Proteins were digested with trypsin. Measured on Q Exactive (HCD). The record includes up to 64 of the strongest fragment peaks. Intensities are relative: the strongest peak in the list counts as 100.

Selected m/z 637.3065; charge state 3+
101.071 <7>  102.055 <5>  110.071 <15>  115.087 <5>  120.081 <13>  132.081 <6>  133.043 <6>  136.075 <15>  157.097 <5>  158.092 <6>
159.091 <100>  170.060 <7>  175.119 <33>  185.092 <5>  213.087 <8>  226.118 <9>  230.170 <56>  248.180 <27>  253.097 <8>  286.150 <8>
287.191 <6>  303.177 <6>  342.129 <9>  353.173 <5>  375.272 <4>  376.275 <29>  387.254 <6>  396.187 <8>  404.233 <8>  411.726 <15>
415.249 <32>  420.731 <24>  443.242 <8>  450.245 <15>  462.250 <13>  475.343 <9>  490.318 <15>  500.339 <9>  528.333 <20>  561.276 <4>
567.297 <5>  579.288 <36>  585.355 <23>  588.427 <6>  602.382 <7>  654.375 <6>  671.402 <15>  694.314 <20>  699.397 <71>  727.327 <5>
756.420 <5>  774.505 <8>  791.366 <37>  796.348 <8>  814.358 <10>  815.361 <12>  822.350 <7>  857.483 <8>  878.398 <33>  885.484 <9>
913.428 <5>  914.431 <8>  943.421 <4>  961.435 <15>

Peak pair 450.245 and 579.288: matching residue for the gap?
It works out to 129.043, which fits glutamate (E) (residue mass 129.043).

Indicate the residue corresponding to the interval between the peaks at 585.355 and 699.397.
Gap of 114.042 observed, consistent with residue mass 114.043 for asparagine (N).

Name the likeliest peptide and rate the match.
[TMT6plex]-GQLGNWM[Oxidation]SPDEFQR - 0.99

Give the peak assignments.
immonium Q: 101.07
immonium E: 102.06
immonium F: 120.08
int(SP-CO): 157.10
y1-NH3: 158.09
immonium W: 159.09
y1: 175.12
int(SP): 185.09
int(PD): 213.09
cleaved tag: 230.17
y2-NH3: 286.15
b1: 287.19
y2: 303.18
int(PDE): 342.13
a2: 387.25
y6++: 396.19
b2: 415.25
y3: 450.25
a3: 500.34
b3: 528.33
y4-H2O: 561.28
y4: 579.29
b4: 585.36
a5: 671.40
y5: 694.31
b5: 699.40
y6: 791.37
a6: 857.48
y7: 878.40
b6: 885.48
y8-CH4SO: 961.44

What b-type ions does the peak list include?
b1, b2, b3, b4, b5 and b6.

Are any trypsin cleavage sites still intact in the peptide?
Missed sites: 0.

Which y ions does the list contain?
y1, y2, y3, y4, y5, y6 and y7.

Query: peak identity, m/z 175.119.
For m/z 175.119, the assignment is y1: the last residue (R), charge 1+.